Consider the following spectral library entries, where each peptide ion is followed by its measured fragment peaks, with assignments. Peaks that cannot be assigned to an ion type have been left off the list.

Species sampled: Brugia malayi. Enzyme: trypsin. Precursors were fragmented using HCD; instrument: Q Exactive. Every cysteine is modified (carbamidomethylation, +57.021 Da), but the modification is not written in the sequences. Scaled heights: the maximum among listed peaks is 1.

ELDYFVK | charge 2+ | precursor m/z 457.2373
102.055; 0.033 "a1+"
120.081; 0.498 "imm F"
129.102; 0.203 "y1-H2O+"
130.086; 0.336 "y1-NH3+"
136.075; 1.000 "imm Y"
147.112; 0.517 "y1+"
215.138; 0.220 "a2+"
225.123; 0.231 "b2-H2O+"
246.180; 0.351 "y2+"
251.102; 0.388 "int DY-CO"
279.096; 0.217 "int DY"
283.143; 0.121 "int YF-CO"
311.137; 0.040 "int YF"
340.149; 0.118 "b3-H2O+"
393.248; 0.398 "y3+"
426.164; 0.096 "int DYF"
503.213; 0.094 "b4-H2O+"
556.310; 0.213 "y4+"
671.337; 0.436 "y5+"
Assignment confidence: almost certain

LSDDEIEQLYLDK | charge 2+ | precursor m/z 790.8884
101.071; 0.206 "imm Q"
102.055; 0.297 "imm E"
129.102; 0.513 "y1-H2O+"
130.086; 0.416 "y1-NH3+"
136.076; 1.000 "imm Y"
147.113; 0.567 "y1+"
173.128; 0.638 "a2+"
175.071; 0.129 "int SD-CO"
183.113; 0.239 "b2-H2O+"
185.055; 0.272 "int SD-H2O"
201.123; 0.531 "b2+"
203.066; 0.351 "int SD"
215.139; 0.229 "int EI-CO"
217.082; 0.191 "int DE-CO"
231.061; 0.311 "int DD"
240.097; 0.406 "int EQ-H2O"
242.149; 0.148 "int QL"
243.134; 0.322 "int EI"
245.076; 0.619 "int DE"
249.160; 0.342 "int LY-CO"
258.108; 0.403 "int EQ"
262.139; 0.869 "y2+"
277.154; 0.213 "int LY"
298.139; 0.203 "b3-H2O+"
316.150; 0.134 "b3+"
318.093; 0.436 "int SDD"
353.181; 0.241 "int IEQ-H2O"
358.160; 0.205 "int DEI"
360.103; 0.377 "int DDE"
371.192; 0.312 "int IEQ"
375.223; 0.662 "y3+"
431.177; 0.169 "b4+"
447.135; 0.321 "int SDDE"
538.286; 0.728 "y4+"
542.209; 0.264 "b5-H2O+"
560.219; 0.282 "b5+"
651.370; 0.270 "y5+"
779.428; 0.329 "y6+"
782.380; 0.120 "prec-NH3++"
908.471; 0.777 "y7+"
1021.553; 0.433 "y8+"
1150.597; 0.208 "y9+"
1380.645; 0.237 "y11+"
1467.675; 0.123 "y12+"
Assignment confidence: almost certain

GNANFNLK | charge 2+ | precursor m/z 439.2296
120.080; 0.929 "imm F"
129.102; 0.677 "y1-H2O+"
130.086; 0.630 "y1-NH3+"
144.076; 0.099 "a2+"
147.112; 0.812 "y1+"
155.044; 0.699 "b2-NH3+"
158.092; 0.152 "int NA-CO"
172.071; 1.000 "b2+"
186.086; 0.362 "int NA"
200.138; 0.219 "int NL-CO"
226.081; 0.155 "b3-NH3+"
228.133; 0.075 "int NL"
234.123; 0.206 "int NF-CO"
243.108; 0.105 "b3+"
260.196; 0.500 "y2+"
262.117; 0.643 "int NF"
333.154; 0.072 "int ANF"
340.124; 0.104 "b4-NH3+"
357.211; 0.183 "y3-NH3+"
374.238; 0.241 "y3+"
376.159; 0.141 "int NFN"
447.197; 0.065 "int NANF"
521.305; 0.658 "y4+"
618.321; 0.151 "y5-NH3+"
635.347; 0.446 "y5+"
706.384; 0.621 "y6+"
Assignment confidence: almost certain

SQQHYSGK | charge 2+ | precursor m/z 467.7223
110.071; 1.000 "imm H"
129.102; 0.647 "y1-H2O+"
130.086; 0.795 "y1-NH3+"
147.112; 0.274 "y1+"
186.123; 0.193 "y2-H2O+"
204.134; 0.232 "y2+"
216.097; 0.805 "b2+"
291.165; 0.358 "y3+"
301.129; 0.188 "int HY"
454.226; 0.690 "y4+"
719.341; 0.359 "y6+"
Assignment confidence: almost certain

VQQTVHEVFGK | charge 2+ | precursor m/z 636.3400
101.071; 0.189 "imm Q"
110.071; 1.000 "imm H"
120.080; 0.249 "imm F"
129.102; 0.644 "y1-H2O+"
130.086; 0.278 "y1-NH3+"
147.112; 0.328 "y1+"
173.128; 0.085 "int TV-CO"
183.112; 0.071 "int TV-H2O"
186.123; 0.148 "y2-H2O+"
201.123; 0.105 "int TV"
204.133; 0.542 "y2+"
211.107; 0.286 "b2-NH3+"
228.133; 0.551 "b2+"
237.133; 0.167 "int VH"
239.113; 0.234 "int HE-CO"
249.097; 0.142 "int HE-H2O"
267.108; 0.351 "int HE"
338.180; 0.189 "b3-H2O+"
348.165; 0.274 "int VHE-H2O"
351.201; 0.446 "y3+"
356.191; 0.093 "b3+"
366.175; 0.331 "int VHE"
439.228; 0.126 "b4-H2O+"
450.269; 0.162 "y4+"
467.221; 0.125 "int TVHE"
513.769; 0.070 "y9-H2O++"
514.267; 0.095 "y9-NH3++"
522.776; 0.100 "y9++"
538.297; 0.070 "b5-H2O+"
577.799; 0.117 "y10-H2O++"
578.296; 0.221 "y10-NH3++"
579.311; 0.117 "y5+"
586.804; 0.079 "y10++"
627.828; 0.069 "prec-NH3++"
716.369; 0.319 "y6+"
815.437; 0.125 "y7+"
822.405; 0.078 "b7+"
916.485; 0.217 "y8+"
921.475; 0.075 "b8+"
1027.520; 0.143 "y9-NH3+"
1044.544; 0.344 "y9+"
Assignment confidence: almost certain